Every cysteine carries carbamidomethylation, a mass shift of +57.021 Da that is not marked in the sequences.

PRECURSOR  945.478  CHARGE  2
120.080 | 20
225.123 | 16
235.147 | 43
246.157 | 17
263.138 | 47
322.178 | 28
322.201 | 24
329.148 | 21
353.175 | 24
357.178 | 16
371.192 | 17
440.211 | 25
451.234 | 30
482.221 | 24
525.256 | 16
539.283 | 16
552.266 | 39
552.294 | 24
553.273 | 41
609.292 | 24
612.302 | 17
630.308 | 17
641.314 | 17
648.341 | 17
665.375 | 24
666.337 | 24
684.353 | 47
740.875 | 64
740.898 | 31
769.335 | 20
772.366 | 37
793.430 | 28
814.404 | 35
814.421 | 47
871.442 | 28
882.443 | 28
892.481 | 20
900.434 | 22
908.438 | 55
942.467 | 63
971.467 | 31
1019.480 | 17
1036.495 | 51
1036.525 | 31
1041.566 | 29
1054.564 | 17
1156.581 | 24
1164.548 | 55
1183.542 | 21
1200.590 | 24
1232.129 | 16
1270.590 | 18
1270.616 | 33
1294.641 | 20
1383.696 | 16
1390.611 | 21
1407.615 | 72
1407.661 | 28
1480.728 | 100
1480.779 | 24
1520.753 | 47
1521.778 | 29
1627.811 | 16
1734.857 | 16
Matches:
1. YVFPLNDVAVYSFEAR (confident)
Modifications: none | Formula: C90H128N20O25 | Calculated monoisotopic mass: 1888.9359 Da | Bonds covered: 10 of 15 | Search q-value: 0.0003 | From protein: VIT domain-containing protein (D915_010177, A0A4E0QVP0) | Organism: Fasciola hepatica | Neutral mass: 1888.941 Da | Residues the ladder does not order: Y1-V2, D7-V8, S12-E14, A15-R16
Assigned peaks: imm F = 120.080, a2 = 235.147, y2 = 246.157, b2 = 263.138, int. NDV = 329.148, int. PLND = 440.211, int. PLNDV = 539.283, y5 = 609.292, y13^2 = 740.875, y6 = 772.366, y14^2 = 814.404, y7 = 871.442, y8 = 942.467, y10 = 1156.581, y11 = 1270.616, y12 = 1383.696, y13 = 1480.728, y14 = 1627.811

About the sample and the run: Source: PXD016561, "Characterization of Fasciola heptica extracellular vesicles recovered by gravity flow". The sample originates from Fasciola hepatica. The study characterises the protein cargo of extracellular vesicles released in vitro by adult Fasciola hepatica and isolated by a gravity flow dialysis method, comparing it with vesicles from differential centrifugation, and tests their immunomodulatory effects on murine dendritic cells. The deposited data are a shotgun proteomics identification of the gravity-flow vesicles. The sample: material: extracellular vesicles from excretory-secretory products; time: adult stage, 5 h culture; extract: gravity flow dialysis isolation. Cleaved with trypsin.